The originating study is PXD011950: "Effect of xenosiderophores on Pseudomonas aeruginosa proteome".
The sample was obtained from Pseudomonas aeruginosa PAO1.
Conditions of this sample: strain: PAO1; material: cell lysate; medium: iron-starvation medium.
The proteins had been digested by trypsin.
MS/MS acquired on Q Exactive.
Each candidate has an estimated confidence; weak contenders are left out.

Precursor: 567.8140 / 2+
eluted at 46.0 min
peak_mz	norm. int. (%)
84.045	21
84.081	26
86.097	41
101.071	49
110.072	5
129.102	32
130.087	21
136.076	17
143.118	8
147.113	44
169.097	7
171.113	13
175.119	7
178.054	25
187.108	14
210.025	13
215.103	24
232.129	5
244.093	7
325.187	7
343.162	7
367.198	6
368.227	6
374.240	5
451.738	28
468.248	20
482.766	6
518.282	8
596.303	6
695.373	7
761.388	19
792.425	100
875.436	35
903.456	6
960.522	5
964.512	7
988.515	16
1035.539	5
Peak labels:
* 84.081 = immonium K-NH3
* 86.097 = immonium L/I
* 129.102 = y1-H2O
* 130.087 = y1-NH3
* 136.076 = immonium Y
* 143.118 = a2
* 147.113 = y1
* 171.113 = b2
* 343.162 = DNI internal
* 374.240 = y3
* 482.766 = y8^2
* 518.282 = y9^2
* 761.388 = b7
* 875.436 = b8
* 960.522 = a9
* 964.512 = y8
* 988.515 = b9
* 1035.539 = y9
Call: VAYVRGDNIK
Chance of being right: 60%
Measured neutral mass: 1133.613 Da